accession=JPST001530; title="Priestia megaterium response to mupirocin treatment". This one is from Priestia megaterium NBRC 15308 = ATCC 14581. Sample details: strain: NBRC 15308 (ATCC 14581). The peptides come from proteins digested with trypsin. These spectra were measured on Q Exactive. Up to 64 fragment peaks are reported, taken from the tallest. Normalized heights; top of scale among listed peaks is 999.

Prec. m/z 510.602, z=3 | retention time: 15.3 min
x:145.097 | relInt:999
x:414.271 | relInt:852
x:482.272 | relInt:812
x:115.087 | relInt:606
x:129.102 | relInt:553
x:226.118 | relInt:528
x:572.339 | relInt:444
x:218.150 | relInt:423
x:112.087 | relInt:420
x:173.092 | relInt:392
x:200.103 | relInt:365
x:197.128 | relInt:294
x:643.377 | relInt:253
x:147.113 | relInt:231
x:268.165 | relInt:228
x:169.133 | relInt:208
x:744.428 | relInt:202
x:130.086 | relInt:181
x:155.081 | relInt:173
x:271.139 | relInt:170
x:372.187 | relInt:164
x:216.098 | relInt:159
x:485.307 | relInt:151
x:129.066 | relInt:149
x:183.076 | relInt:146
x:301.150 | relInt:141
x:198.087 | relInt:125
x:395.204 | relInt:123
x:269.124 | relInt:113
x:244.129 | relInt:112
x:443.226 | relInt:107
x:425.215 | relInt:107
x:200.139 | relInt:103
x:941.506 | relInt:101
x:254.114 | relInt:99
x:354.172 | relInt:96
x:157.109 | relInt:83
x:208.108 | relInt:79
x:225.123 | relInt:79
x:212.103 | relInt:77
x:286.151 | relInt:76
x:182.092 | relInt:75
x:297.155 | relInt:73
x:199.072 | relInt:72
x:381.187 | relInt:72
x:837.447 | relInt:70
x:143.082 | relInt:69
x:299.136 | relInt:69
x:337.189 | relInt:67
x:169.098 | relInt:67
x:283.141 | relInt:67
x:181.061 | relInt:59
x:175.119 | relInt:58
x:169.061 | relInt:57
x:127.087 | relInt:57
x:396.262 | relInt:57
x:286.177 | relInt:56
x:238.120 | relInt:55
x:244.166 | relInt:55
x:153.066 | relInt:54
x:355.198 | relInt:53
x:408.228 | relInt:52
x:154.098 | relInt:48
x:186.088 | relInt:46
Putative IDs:
- TAQAAQSQTASAPVAK (secure, 99%)
Modifications: none | Monoisotopic mass: 1528.7845 Da | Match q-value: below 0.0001 | Residues whose order the peaks leave open: T1-A2, Q6-Q8, P13-V14
Peak labels:
x:145.097 | relInt:999 | annotation:a2+
x:414.271 | relInt:852 | annotation:y4+
x:482.272 | relInt:812 | annotation:?
x:115.087 | relInt:606 | annotation:AA-CO internal
x:129.102 | relInt:553 | annotation:y1-H2O+
x:226.118 | relInt:528 | annotation:?
x:572.339 | relInt:444 | annotation:y6+
x:218.150 | relInt:423 | annotation:y2+
x:112.087 | relInt:420 | annotation:?
x:173.092 | relInt:392 | annotation:b2+
x:200.103 | relInt:365 | annotation:AQ internal
x:197.128 | relInt:294 | annotation:PV internal
x:643.377 | relInt:253 | annotation:y7+
x:147.113 | relInt:231 | annotation:y1+
x:268.165 | relInt:228 | annotation:APV internal
x:169.133 | relInt:208 | annotation:PV-CO internal
x:744.428 | relInt:202 | annotation:y8+
x:130.086 | relInt:181 | annotation:y1-NH3+
x:155.081 | relInt:173 | annotation:b2-H2O+
x:271.139 | relInt:170 | annotation:AQA internal
x:372.187 | relInt:164 | annotation:b4+
x:216.098 | relInt:159 | annotation:QS internal
x:485.307 | relInt:151 | annotation:y5+
x:129.066 | relInt:149 | annotation:?
x:183.076 | relInt:146 | annotation:?
x:301.150 | relInt:141 | annotation:b3+
x:198.087 | relInt:125 | annotation:QS-H2O internal
x:395.204 | relInt:123 | annotation:?
x:269.124 | relInt:113 | annotation:?
x:244.129 | relInt:112 | annotation:?
x:443.226 | relInt:107 | annotation:b5+
x:425.215 | relInt:107 | annotation:b5-H2O+
x:200.139 | relInt:103 | annotation:y2-H2O+
x:941.506 | relInt:101 | annotation:y10-H2O+
x:254.114 | relInt:99 | annotation:?
x:354.172 | relInt:96 | annotation:?
x:157.109 | relInt:83 | annotation:?
x:208.108 | relInt:79 | annotation:?
x:225.123 | relInt:79 | annotation:?
x:212.103 | relInt:77 | annotation:?
x:286.151 | relInt:76 | annotation:?
x:182.092 | relInt:75 | annotation:?
x:297.155 | relInt:73 | annotation:?
x:199.072 | relInt:72 | annotation:?
x:381.187 | relInt:72 | annotation:?
x:837.447 | relInt:70 | annotation:?
x:143.082 | relInt:69 | annotation:AA internal
x:299.136 | relInt:69 | annotation:?
x:337.189 | relInt:67 | annotation:?
x:169.098 | relInt:67 | annotation:AP internal
x:283.141 | relInt:67 | annotation:b3-H2O+
x:181.061 | relInt:59 | annotation:?
x:175.119 | relInt:58 | annotation:?
x:169.061 | relInt:57 | annotation:?
x:127.087 | relInt:57 | annotation:?
x:396.262 | relInt:57 | annotation:y4-H2O+
x:286.177 | relInt:56 | annotation:?
x:238.120 | relInt:55 | annotation:?
x:244.166 | relInt:55 | annotation:?
x:153.066 | relInt:54 | annotation:?
x:355.198 | relInt:53 | annotation:SAPV internal
x:408.228 | relInt:52 | annotation:?
x:154.098 | relInt:48 | annotation:?
x:186.088 | relInt:46 | annotation:?